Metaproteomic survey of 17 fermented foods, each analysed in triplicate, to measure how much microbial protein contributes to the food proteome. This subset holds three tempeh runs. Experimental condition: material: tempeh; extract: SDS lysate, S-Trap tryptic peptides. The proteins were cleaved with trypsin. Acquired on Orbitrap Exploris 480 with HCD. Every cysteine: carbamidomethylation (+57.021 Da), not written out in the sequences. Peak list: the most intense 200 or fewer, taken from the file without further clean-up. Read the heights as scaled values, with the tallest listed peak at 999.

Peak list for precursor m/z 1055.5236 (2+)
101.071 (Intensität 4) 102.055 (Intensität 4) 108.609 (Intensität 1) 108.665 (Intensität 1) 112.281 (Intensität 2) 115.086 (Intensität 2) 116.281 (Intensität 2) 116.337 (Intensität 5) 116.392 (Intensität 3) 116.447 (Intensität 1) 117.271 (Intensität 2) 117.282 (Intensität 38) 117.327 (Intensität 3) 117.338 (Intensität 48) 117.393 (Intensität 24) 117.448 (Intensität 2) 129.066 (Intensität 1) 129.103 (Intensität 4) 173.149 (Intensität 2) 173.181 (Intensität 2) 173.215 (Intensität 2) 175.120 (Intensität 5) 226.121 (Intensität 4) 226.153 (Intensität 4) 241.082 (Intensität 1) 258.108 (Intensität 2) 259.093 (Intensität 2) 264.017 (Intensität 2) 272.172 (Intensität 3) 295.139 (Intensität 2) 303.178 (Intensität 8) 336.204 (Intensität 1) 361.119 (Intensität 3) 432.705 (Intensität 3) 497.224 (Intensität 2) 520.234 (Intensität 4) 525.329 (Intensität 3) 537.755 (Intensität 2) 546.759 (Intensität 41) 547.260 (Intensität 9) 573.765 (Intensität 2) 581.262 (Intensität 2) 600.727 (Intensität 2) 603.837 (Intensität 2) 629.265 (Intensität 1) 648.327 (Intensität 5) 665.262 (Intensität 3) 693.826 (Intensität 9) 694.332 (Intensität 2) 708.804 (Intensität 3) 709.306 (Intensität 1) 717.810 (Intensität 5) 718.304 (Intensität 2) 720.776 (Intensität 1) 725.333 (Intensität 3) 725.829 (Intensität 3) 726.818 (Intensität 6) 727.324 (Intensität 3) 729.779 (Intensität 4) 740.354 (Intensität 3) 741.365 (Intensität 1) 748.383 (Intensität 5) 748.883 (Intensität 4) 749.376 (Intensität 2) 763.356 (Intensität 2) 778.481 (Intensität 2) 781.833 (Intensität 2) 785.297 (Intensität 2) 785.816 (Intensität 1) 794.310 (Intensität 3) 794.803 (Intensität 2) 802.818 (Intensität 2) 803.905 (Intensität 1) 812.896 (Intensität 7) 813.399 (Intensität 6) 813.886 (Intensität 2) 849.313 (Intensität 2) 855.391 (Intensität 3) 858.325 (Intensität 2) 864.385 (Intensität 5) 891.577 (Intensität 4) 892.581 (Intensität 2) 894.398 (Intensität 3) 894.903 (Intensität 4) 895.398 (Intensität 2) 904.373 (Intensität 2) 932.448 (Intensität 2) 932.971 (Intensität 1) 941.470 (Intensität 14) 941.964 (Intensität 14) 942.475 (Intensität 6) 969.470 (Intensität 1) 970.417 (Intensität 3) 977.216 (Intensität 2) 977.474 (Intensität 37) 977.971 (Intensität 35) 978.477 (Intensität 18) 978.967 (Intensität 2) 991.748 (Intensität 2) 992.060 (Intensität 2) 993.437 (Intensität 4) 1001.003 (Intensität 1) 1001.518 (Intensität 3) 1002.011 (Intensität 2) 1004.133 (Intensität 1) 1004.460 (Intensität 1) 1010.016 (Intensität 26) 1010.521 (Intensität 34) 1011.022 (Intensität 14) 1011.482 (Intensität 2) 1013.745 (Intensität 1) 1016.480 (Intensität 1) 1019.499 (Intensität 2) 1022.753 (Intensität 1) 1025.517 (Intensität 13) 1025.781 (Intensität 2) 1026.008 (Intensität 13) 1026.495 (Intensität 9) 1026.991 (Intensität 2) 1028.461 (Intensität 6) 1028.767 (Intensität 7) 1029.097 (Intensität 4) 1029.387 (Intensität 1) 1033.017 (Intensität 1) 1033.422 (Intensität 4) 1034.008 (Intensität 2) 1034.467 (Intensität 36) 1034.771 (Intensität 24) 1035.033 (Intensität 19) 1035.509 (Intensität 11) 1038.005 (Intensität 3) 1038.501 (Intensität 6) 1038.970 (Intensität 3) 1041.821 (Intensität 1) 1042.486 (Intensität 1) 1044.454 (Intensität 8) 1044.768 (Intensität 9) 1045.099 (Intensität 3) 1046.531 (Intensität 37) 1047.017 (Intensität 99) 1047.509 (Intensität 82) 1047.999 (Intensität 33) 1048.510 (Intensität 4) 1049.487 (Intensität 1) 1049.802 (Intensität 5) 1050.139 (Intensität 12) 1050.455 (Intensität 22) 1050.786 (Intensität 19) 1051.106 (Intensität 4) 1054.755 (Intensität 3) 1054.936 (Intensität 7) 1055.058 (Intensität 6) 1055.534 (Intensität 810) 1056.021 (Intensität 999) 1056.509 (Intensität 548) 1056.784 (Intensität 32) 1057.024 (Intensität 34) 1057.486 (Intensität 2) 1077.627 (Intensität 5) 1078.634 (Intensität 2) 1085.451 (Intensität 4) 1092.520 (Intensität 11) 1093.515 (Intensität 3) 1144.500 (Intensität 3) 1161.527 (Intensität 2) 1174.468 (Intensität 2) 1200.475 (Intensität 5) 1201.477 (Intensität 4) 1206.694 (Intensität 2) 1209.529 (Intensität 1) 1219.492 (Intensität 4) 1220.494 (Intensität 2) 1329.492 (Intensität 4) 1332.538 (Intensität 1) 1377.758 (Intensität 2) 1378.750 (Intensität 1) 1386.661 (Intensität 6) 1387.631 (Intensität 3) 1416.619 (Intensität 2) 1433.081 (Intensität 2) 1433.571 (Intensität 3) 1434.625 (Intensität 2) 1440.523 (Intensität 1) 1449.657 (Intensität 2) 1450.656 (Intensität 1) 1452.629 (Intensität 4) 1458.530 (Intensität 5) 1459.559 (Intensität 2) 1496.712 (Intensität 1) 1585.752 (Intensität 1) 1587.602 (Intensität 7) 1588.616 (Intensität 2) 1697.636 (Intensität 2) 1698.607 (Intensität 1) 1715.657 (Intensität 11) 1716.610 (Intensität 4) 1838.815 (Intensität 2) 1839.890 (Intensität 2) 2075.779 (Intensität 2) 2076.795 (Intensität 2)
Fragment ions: [(102.06, "E immonium"), (175.12, "y1"), (272.17, "y2"), (525.33, "y4"), (603.84, "y10 2+"), (748.38, "y12 2+"), (748.88, "y12 2+ isotope"), (778.48, "y6"), (803.91, "y13-H2O 2+"), (812.90, "y13 2+"), (813.40, "y13 2+ isotope"), (891.58, "y7"), (892.58, "y7 isotope"), (904.37, "b7"), (932.45, "y15-H2O 2+"), (932.97, "y15-NH3 2+"), (941.47, "y15 2+"), (941.96, "y15 2+ isotope"), (1033.42, "b8"), (1046.53, "p-H2O 2+"), (1047.02, "p-NH3 2+"), (1055.53, "p 2+"), (1077.63, "y9"), (1078.63, "y9 isotope"), (1206.69, "y10"), (1219.49, "b10"), (1220.49, "b10 isotope"), (1585.75, "b13")]
Match: VEKEECEEGEIPRPRPR
Posterior probability: 0.95
Monoisotopic mass: 2109.0273 Da
Precursor error: +2.5 ppm
Matched intensity: 28%
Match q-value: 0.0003
Measured neutral mass: 2109.033 Da
Stretches of unproven order: V1-E2, K3-E4, C6-E7, G9-E10, P12-R13, P14-R15